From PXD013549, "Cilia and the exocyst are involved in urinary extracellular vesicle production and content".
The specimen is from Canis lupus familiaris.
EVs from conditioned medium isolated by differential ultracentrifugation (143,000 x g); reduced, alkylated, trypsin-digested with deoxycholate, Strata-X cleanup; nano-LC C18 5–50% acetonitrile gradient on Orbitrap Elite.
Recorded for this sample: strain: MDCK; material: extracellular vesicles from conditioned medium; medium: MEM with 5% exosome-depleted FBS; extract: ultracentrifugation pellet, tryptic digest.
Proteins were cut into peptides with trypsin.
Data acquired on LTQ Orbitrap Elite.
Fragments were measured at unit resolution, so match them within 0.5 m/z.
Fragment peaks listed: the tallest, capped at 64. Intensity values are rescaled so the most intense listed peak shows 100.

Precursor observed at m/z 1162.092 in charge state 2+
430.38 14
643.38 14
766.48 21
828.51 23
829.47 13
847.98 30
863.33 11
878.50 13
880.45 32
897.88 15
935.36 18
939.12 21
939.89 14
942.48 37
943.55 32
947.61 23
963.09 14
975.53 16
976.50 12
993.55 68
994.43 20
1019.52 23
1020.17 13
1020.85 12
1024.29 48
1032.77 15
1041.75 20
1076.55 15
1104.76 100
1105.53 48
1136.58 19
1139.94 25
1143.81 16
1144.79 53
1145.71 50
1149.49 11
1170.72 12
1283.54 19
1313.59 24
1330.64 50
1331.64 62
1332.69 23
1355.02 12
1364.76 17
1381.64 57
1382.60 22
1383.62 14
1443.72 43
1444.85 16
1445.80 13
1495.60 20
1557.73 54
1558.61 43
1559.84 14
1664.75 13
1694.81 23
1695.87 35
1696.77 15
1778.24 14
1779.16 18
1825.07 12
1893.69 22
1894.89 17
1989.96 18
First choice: N[Deamidated]GLLTEHNIC[Carbamidomethyl]EVNGQNVIGLK (75%); alternatively none of these (25%)
Peaks accounted for: 430.38 -> y4, 643.38 -> y6, 766.48 -> b7, 828.51 -> y8, 829.47 -> y8 M+1, 847.98 -> y15(2+), 863.33 -> b8-NH3, 880.45 -> b8, 897.88 -> b16(2+), 942.48 -> y9, 947.61 -> b17(2+), 963.09 -> y17(2+), 975.53 -> b9-H2O, 993.55 -> b9, 994.43 -> b9 M+1, 1019.52 -> y18(2+), 1076.55 -> y19(2+), 1104.76 -> y20(2+), 1170.72 -> y11, 1313.59 -> y12-NH3, 1330.64 -> y12, 1381.64 -> b12, 1382.60 -> b12 M+1, 1443.72 -> y13, 1444.85 -> y13 M+1, 1495.60 -> b13, 1557.73 -> y14, 1558.61 -> y14 M+1, 1694.81 -> y15, 1989.96 -> b18-NH3